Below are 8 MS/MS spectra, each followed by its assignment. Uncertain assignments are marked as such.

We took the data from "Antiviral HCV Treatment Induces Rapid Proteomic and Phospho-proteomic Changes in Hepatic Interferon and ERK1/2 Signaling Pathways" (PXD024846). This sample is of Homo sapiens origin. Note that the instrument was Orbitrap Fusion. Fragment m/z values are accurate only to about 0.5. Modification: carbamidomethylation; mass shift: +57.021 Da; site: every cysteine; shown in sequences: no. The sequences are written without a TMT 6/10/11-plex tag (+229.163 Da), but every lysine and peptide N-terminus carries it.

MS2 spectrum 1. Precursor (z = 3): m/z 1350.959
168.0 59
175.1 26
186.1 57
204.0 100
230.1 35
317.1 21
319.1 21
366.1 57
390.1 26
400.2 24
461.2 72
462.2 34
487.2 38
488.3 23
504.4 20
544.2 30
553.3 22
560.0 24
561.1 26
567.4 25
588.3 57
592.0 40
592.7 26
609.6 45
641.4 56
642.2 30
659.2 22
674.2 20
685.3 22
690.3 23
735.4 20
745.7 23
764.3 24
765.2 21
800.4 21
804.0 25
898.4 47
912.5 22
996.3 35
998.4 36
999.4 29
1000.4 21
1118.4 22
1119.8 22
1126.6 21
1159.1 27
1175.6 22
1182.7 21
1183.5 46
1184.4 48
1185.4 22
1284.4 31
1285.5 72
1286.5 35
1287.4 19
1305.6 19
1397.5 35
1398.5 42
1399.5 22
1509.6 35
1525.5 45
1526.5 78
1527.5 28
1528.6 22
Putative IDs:
1. STST(ph)PNVHM(ox)VSTTAPM(ox)DSNLIQLTGQSFSTDAAGSR, tentative
2. STS(ph)TPNVHM(ox)VSTTAPM(ox)DSNLIQLTGQSFSTDAAGSR, speculative
3. S(ph)TSTPNVHM(ox)VSTTAPM(ox)DSNLIQLTGQSFSTDAAGSR, speculative
4. ST(ph)STPNVHM(ox)VSTTAPM(ox)DSNLIQLTGQSFSTDAAGSR, speculative
Taxon: Homo sapiens
Assignments for the leading candidate:
  175.1 y1 +R
  319.1 y3 +GS
  461.2 y5 +AA
  764.3 y8 +STD
  998.4 y10 +SF
  1126.6 y11 +Q
  1183.5 y12 +G
  1284.4 y13 +T
  1397.5 y14 +L
  1525.5 y15 +Q
  317.1 b1 +S
  996.3 b7
  567.4 b8(2+) +H
  690.3 b10(2+) +M(ox)V
  659.2 y7-H2O
  487.2 b3-H2O
  588.3 b4-H3PO4
  685.3 b5-H3PO4
  898.4 b7-H3PO4
  641.4 b10-H3PO4(2+)
  735.4 b12-H3PO4(2+)
  390.1 y4 or a2
  400.2 b2-H2O or b6-H3PO4(2+)
  592.0 b9-H3PO4(2+) or y12(2+)
  999.4 y10 isotope

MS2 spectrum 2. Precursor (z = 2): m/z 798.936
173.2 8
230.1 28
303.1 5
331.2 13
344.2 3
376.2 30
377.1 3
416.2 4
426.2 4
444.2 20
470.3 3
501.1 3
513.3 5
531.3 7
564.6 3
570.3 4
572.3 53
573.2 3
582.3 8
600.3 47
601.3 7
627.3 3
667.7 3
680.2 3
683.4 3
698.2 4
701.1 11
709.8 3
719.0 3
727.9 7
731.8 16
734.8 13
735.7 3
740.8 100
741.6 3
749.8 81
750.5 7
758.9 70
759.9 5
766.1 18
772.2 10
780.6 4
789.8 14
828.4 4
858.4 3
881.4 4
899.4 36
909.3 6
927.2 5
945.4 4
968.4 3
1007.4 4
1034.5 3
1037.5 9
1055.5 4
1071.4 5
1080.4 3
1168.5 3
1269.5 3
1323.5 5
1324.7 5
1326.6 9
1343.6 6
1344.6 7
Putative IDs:
1. TLSS(ph)PTEPVK, firm
Mods: phosphorylation on S4
Monoisotopic mass: 1595.8577 Da
Taxon: Homo sapiens
Assignments:
  376.2 y1 +K
  572.3 y3 +PV
  899.4 y6 +PTE
  331.2 b1 +T
  444.2 b2 +L
  531.3 b3 +S
  698.2 b4 +S(ph)
  683.4 y4-H2O
  881.4 y6-H2O
  968.4 y7-H3PO4
  1055.5 y8-H3PO4
  1168.5 y9-H3PO4
  426.2 b2-H2O
  513.3 b3-H2O
  600.3 b4-H3PO4
  680.2 b4-H2O
  1007.4 b7-H2O
  303.1 a1
  416.2 a2
  749.8 parent-H3PO4(2+)
  789.8 parent-H2O(2+)
  377.1 y1 isotope
  573.2 y3 isotope
  601.3 b4-H3PO4 isotope

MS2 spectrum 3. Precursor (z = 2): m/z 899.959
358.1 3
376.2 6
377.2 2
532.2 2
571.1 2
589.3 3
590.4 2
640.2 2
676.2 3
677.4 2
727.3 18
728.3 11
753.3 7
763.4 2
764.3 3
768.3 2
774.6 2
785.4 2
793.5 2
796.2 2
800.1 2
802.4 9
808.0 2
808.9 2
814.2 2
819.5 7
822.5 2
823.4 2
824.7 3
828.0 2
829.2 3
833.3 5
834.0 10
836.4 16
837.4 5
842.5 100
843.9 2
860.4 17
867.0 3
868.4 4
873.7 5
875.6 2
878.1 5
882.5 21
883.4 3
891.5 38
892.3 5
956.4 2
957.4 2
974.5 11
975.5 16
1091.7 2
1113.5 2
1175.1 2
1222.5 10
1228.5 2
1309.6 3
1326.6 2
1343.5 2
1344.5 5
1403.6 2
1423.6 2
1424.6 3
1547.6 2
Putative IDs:
1. LNNSS(ph)PNSSGGVK, fair
2. LNNS(ph)SPNSSGGVK, speculative
Taxon: Homo sapiens
Assignments for the leading candidate:
  376.2 y1 +K
  589.3 y4 +GGV
  676.2 y5 +S
  974.5 y8 +PNS
  1228.5 y10 +SS(ph)
  358.1 y1-H2O
  860.4 y7-NH3
  957.4 y8-NH3
  727.3 b5-H3PO4
  824.7 b6-H3PO4
  377.2 y1 isotope
  677.4 y5 isotope
  728.3 b5-H3PO4 isotope

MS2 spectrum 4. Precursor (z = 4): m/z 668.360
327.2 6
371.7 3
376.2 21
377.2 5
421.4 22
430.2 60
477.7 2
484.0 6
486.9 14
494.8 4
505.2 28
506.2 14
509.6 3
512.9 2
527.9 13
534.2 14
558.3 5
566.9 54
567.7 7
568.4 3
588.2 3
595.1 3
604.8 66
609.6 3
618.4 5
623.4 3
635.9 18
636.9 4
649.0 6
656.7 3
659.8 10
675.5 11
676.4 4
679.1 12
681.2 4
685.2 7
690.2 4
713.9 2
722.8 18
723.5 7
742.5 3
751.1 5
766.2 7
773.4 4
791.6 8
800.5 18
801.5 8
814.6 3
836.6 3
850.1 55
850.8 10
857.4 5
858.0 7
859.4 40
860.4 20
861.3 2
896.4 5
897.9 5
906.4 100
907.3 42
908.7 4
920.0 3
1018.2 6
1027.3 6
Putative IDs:
1. EALRASTM(ox)DVT(ph)VVLPSGLEK, tentative
2. EALRAS(ph)TM(ox)DVTVVLPSGLEK, speculative
3. EALRAST(ph)M(ox)DVTVVLPSGLEK, speculative
Taxon: Homo sapiens
Assignments for the leading candidate:
  376.2 y1 +K
  505.2 y2 +E
  618.4 y3 +L
  675.5 y4 +G
  859.4 y6 +PS
  486.9 y7(2+) +L
  430.2 b2 +EA
  800.5 b12(2+)
  850.1 b13(2+) +V
  906.4 b14(2+) +L
  377.2 y1 isotope
  860.4 y6 isotope

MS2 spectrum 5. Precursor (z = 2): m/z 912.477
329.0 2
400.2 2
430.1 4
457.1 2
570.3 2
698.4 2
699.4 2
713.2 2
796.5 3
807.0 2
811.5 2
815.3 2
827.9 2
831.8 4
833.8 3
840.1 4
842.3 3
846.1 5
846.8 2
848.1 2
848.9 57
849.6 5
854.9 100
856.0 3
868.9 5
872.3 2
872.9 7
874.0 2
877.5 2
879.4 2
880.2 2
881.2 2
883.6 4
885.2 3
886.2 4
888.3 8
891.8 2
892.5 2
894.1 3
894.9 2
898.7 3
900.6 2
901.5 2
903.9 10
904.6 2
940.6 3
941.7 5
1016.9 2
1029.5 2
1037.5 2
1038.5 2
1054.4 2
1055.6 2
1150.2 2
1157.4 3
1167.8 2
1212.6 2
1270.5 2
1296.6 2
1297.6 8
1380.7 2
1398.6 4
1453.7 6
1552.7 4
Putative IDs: none found

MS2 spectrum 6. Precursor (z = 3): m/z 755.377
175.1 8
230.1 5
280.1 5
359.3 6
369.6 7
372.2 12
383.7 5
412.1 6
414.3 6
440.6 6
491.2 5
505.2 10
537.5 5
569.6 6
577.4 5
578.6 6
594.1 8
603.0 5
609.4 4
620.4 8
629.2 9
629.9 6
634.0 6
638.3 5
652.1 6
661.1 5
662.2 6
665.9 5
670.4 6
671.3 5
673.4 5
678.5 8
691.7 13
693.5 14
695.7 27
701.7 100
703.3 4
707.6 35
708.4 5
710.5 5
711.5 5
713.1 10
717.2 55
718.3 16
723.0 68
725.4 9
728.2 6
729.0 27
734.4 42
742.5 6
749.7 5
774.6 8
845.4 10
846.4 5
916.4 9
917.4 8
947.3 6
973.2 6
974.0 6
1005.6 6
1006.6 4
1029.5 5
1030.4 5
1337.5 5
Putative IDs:
1. KSS(ph)M(ox)CSLAQPATTTAR, tentative
2. KS(ph)SM(ox)CSLAQPATTTAR, speculative
3. KSSM(ox)CS(ph)LAQPATTTAR, speculative
Assignments for the leading candidate:
  175.1 y1 +R
  620.4 y6
  717.2 y7 +P
  359.3 y7(2+)
  845.4 y8 +Q
  916.4 y9 +A
  1029.5 y10 +L
  710.5 b8(2+)
  372.2 b3-H3PO4(2+)
  725.4 b9-H3PO4(2+)
  701.7 b8-H2O(2+) or b8-NH3(2+)
  723.0 parent-H3PO4(3+)
  718.3 y7 isotope
  846.4 y8 isotope

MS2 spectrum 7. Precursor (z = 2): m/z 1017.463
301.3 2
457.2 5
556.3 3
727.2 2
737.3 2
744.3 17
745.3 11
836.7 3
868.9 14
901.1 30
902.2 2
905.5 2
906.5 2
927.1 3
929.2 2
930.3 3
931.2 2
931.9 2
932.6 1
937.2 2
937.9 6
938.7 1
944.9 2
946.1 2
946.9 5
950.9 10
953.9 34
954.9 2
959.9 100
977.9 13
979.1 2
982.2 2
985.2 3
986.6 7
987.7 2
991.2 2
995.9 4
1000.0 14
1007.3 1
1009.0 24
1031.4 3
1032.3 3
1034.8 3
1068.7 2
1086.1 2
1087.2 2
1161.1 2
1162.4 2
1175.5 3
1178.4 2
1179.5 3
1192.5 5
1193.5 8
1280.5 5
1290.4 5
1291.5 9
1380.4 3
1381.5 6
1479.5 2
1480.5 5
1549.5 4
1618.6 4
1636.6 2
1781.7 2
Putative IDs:
1. ASS(ph)VTTFTGEPNTCPR, fair
2. AS(ph)SVTTFTGEPNTCPR, speculative
Taxon: Homo sapiens
Assignments for the leading candidate:
  744.3 y6
  930.3 y8 +GE
  1031.4 y9 +T
  1178.4 y10 +F
  1479.5 y13 +VTT
  301.3 b1 +A
  1290.4 b10
  457.2 b3-H3PO4
  556.3 b4-H3PO4
  737.3 b5-H2O
  905.5 b7-H3PO4
  1192.5 b10-H3PO4
  931.2 y8 isotope

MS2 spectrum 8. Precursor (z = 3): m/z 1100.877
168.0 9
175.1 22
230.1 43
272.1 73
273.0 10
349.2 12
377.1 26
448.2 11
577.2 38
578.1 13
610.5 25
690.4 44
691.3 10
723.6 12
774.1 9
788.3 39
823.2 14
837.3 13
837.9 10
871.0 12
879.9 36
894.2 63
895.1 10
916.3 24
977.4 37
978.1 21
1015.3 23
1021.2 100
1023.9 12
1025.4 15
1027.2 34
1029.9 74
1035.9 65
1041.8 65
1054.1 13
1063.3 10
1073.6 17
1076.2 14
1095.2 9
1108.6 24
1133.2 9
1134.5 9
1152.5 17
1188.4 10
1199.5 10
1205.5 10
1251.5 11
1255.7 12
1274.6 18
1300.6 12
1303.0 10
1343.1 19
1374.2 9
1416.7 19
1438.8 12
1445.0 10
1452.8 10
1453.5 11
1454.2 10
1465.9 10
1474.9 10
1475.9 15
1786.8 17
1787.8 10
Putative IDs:
1. FAELPEFRPEEVLPS(ph)PTLQSLATS(ph)PR, fair
2. FAELPEFRPEEVLPS(ph)PTLQS(ph)LATSPR, speculative
3. FAELPEFRPEEVLPS(ph)PTLQSLAT(ph)SPR, speculative
Taxon: Homo sapiens
Assignments for the leading candidate:
  175.1 y1 +R
  272.1 y2 +P
  1041.8 y18(2+)
  871.0 y22(3+)
  377.1 b1 +F
  448.2 b2 +A
  577.2 b3 +E
  690.4 b4 +L
  916.3 b6 +PE
  1063.3 b7 +F
  610.5 b8(2+) +R
  723.6 b10(2+) +PE
  788.3 b11(2+) +E
  837.3 b12(2+) +V
  1786.8 b13 +L
  894.2 b13(2+)
  1152.5 y11-H3PO4
  1416.7 y13-H3PO4
  879.9 y16-H3PO4(2+)
  977.4 b15-H3PO4(2+)
  1025.4 b16-H3PO4(2+)
  1076.2 b17-H3PO4(2+)
  349.2 a1
  1095.2 parent-H2O(3+)
  578.1 b3 isotope
  691.3 b4 isotope
  1787.8 b13 isotope